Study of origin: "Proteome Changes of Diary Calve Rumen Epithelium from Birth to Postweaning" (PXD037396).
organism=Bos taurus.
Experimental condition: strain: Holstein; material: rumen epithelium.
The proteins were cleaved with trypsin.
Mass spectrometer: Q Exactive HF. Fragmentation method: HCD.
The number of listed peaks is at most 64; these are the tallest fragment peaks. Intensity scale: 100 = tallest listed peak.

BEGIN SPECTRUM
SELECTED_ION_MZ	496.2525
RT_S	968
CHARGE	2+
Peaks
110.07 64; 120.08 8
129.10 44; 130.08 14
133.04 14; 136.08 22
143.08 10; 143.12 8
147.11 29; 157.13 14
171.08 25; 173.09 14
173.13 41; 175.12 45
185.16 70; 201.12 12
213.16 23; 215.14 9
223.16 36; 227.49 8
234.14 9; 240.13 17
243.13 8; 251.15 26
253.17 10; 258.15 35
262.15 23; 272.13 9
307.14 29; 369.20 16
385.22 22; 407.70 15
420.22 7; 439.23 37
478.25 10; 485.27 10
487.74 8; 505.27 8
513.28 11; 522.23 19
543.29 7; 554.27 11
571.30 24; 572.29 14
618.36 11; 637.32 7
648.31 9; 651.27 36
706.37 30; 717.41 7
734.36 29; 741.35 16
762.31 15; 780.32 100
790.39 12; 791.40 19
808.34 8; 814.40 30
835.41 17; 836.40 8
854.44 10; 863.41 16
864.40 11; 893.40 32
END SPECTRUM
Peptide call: IRDWYQ(-nh3)K - fair
Measured neutral mass: 990.490 Da
Fragment ions: y1-H2O (129.10); y2 (258.15); a5 (706.37); b5 (734.36); y1 (147.11); b4 (571.30); Y immonium (136.08); b3 (385.22); y2-H2O (240.13); y1-NH3 (130.08); b4-NH3 (554.27); b2-NH3 (253.17); parent-NH3^2+ (487.74)